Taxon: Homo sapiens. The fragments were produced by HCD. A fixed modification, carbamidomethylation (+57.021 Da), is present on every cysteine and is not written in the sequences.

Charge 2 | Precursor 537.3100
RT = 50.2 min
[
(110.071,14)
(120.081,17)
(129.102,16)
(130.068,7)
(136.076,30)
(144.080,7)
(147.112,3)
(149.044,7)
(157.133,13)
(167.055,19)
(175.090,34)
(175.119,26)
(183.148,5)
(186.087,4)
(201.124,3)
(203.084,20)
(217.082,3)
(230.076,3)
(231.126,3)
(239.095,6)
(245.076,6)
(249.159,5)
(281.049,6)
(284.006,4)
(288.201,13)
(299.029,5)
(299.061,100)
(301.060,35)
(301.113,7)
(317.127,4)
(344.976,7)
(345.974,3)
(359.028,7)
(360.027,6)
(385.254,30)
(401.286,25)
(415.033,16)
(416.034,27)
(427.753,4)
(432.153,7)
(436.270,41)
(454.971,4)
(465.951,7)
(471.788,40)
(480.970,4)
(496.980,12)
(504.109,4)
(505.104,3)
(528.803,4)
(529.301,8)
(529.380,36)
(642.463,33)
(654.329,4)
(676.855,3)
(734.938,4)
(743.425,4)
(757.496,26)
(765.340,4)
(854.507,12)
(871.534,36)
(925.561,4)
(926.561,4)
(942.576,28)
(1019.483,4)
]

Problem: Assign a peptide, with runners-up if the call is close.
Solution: MANDLKLLR [99%]

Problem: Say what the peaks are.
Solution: 175.090 -> a2, 175.119 -> y1, 186.087 -> int(AN), 203.084 -> b2, 230.076 -> int(ND), 288.201 -> y2, 301.113 -> int(AND), 317.127 -> b3, 401.286 -> y3, 427.753 -> y7-NH3^2+, 432.153 -> b4, 436.270 -> y7^2+, 471.788 -> y8^2+, 529.380 -> y4, 642.463 -> y5, 757.496 -> y6, 854.507 -> y7-NH3, 871.534 -> y7, 942.576 -> y8

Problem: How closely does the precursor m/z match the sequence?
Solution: m/z calculated: 537.3104. Resulting error: -0.8 ppm.

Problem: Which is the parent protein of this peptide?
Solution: Glutathione S-transferase kappa 1 (GSTK1, Q9Y2Q3), residues 66 to 74.

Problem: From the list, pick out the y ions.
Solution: y1, y2, y3, y4, y5, y6, y7 and y8.

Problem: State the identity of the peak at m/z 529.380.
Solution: What appears at m/z 529.380 is y4, namely the last 4 residues (KLLR), charge 1+.